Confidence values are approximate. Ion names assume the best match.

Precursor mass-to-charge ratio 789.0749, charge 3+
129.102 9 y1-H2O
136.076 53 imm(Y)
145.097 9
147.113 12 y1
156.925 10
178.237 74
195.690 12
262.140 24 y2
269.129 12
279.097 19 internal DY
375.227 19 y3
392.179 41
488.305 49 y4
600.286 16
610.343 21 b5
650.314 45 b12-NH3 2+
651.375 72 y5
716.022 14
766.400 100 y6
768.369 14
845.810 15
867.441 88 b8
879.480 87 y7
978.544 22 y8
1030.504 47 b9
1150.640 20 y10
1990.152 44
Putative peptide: VPLHYAADYGQTAVLN[+0.9840]YLLDK, probability 99%
PTMs: deamidation on N16; Molecular formula: C110H165N25O33; Theoretical neutral mass: 2364.2002 Da; Matched intensity: 73%; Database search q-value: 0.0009; Precursor neutral mass: 2364.203 Da; Order not fixed by the main ion series: V1-Y5, A6-D8, G10-Q11, T12-A13

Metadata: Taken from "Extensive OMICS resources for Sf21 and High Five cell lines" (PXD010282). Organisms in this study: Spodoptera frugiperda and Trichoplusia ni. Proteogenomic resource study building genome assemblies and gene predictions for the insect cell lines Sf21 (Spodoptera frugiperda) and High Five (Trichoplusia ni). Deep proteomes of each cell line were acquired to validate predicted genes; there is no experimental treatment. The sample: strain: High Five; material: cells; extract: tryptic peptides, high pH reversed-phase prefractionated; method: MaxQuant Andromeda peak list, HCD FTMS. Digestion: trypsin. Peaks come from MaxQuant's processed lists, in which most multiply charged fragments are given as 1+.